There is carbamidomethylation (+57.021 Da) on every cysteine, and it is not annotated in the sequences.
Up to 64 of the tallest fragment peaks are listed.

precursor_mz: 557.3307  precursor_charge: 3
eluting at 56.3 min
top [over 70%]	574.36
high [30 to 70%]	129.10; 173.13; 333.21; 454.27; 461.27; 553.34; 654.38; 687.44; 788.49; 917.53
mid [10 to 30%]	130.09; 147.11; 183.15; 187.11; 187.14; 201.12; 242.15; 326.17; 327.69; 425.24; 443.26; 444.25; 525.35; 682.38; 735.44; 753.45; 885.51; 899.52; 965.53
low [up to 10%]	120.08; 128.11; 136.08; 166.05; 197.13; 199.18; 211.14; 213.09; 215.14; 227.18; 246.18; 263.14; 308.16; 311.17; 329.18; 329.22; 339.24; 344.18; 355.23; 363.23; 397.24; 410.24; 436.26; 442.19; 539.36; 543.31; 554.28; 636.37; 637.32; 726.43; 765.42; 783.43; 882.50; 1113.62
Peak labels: 147.11 (y1 +K); 246.18 (y2 +V); 333.21 (y3 +S); 461.27 (y4 +Q); 574.36 (y5 +I); 687.44 (y6 +I); 788.49 (y7 +T); 917.53 (y8 +E); 735.44 (y13(2+)); 201.12 (b2 +SI); 329.22 (b3 +K); 539.36 (b5 +PL); 654.38 (b6 +D); 327.69 (b6(2+)); 753.45 (b7 +V); 882.50 (b8 +E); 129.10 (y1-H2O); 130.09 (y1-NH3); 443.26 (y4-H2O); 444.25 (y4-NH3); 899.52 (y8-H2O); 1113.62 (y10-H2O); 726.43 (y13-H2O(2+)); 965.53 (b9-H2O); 173.13 (a2); 183.15 (int. PL-CO); 187.11 (int. SV); 187.14 (int. TI-CO); 197.13 (int. TI-H2O); 199.18 (int. II-CO); 211.14 (int. PL); 215.14 (int. TI); 227.18 (int. II); 242.15 (int. IQ); 311.17 (int. IQS-H2O); 326.17 (int. PLD); 329.18 (int. IQS); 339.24 (int. IKP); 344.18 (int. ETI); 355.23 (int. IIQ); 425.24 (int. PLDV); 454.27 (int. KPLD)
ID: SIKPLDVETIIQSVK
Assignment confidence: near certain
Mods: none
Chemical formula: C75H132N18O24
Neutral mass: 1668.970 Da
Order not shown by the fragments: S1-I2, P4-L5

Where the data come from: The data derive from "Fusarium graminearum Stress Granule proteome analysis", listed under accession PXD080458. Material from Fusarium graminearum was analysed. Experimental condition: extract: stress granule-enriched fraction. Digested with trypsin. The instrument was Q Exactive.